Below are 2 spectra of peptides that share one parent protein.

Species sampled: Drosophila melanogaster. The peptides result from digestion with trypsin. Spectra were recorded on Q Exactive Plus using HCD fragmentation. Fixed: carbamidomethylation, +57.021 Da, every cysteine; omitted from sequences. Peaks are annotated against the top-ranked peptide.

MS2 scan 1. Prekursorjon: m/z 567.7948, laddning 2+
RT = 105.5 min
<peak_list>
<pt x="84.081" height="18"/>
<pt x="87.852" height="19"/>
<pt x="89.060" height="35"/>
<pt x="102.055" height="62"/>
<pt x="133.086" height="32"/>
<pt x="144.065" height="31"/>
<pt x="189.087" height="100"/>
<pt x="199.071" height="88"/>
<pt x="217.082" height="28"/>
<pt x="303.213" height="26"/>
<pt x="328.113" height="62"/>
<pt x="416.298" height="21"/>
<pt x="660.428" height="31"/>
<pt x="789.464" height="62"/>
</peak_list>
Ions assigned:
m/z 303.213: y2
m/z 416.298: y3
m/z 660.428: y5
m/z 789.464: y6
m/z 217.082: b2
m/z 199.071: b2-H2O
m/z 328.113: b3-H2O
m/z 189.087: a2
m/z 84.081: imm. K-NH3
m/z 102.055: imm. E
Leading candidate: DTEEMLIRK (99%)

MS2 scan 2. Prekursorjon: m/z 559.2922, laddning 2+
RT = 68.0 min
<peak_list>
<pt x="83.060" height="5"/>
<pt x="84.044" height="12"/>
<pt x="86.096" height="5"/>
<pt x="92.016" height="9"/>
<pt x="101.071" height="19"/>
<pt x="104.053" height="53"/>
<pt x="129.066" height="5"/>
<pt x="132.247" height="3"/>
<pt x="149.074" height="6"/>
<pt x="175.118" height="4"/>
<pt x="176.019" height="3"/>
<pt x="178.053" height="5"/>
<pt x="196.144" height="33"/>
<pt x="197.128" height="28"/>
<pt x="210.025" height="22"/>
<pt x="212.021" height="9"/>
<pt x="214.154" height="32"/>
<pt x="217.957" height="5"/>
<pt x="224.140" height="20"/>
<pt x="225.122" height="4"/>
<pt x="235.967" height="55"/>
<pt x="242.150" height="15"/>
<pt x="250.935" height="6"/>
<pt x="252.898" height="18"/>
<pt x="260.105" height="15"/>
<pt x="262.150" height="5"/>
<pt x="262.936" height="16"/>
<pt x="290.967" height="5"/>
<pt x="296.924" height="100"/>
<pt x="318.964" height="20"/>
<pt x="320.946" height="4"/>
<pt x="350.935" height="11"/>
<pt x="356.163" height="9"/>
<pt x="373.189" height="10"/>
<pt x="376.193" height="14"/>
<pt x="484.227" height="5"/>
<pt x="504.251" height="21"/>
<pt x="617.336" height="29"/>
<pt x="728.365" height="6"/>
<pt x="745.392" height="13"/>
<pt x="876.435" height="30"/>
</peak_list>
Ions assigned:
m/z 175.118: y1
m/z 262.150: y2
m/z 376.193: y3
m/z 504.251: y4
m/z 617.336: y5
m/z 745.392: y6
m/z 876.435: y7
m/z 242.150: b2
m/z 373.189: b3
m/z 728.365: y6-NH3
m/z 224.140: b2-H2O
m/z 225.122: b2-NH3
m/z 356.163: b3-NH3
m/z 101.071: a1
m/z 214.154: a2
m/z 260.105: internal-MQ
m/z 84.044: imm. Q-NH3
m/z 86.096: imm. L/I
m/z 104.053: imm. M
Leading candidate: QLMQLQNSR (99%)

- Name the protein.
  GM06687p (Lint-1, Q95S76).

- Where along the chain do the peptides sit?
  DTEEMLIRK (139-147), QLMQLQNSR (581-589).

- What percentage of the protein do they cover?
  3% coverage, from 18 of 602 residues.